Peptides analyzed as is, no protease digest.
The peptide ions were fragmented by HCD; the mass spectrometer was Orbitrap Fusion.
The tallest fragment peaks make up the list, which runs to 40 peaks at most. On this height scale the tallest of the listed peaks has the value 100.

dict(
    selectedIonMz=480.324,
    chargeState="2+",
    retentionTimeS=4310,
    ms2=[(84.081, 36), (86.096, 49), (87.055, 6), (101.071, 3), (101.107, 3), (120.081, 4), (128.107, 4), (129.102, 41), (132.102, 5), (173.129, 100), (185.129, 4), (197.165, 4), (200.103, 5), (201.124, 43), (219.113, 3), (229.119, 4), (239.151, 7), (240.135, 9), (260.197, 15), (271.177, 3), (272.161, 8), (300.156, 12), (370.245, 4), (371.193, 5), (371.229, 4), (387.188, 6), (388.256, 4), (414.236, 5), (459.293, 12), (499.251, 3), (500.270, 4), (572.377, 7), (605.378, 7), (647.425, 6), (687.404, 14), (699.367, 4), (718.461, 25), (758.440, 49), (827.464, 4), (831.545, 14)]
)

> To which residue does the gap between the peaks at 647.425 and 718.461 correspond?
The match is alanine (A): gap 71.036, residue mass 71.037.

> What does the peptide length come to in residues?
8 amino acid residues.

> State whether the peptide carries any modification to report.
No modification to report.

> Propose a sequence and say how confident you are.
1. KLAFVIRI (99%)

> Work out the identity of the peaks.
132.102  y_1
647.425  y_5
718.461  y_6
831.545  y_7
271.177  y_2-NH3
101.107  a_1
84.081  imm(K-NH3)
86.096  imm(L/I)
120.081  imm(F)
Looks chimeric with: SLADIAQKL (2+), giving b_2 201.124, y_2 260.197, b_3 272.161, b_4 387.188, y_3 388.256, y_4 459.293, b_5 500.270, y_5 572.377, y_6 687.404, b_7 699.367, y_7 758.440, b_8 827.464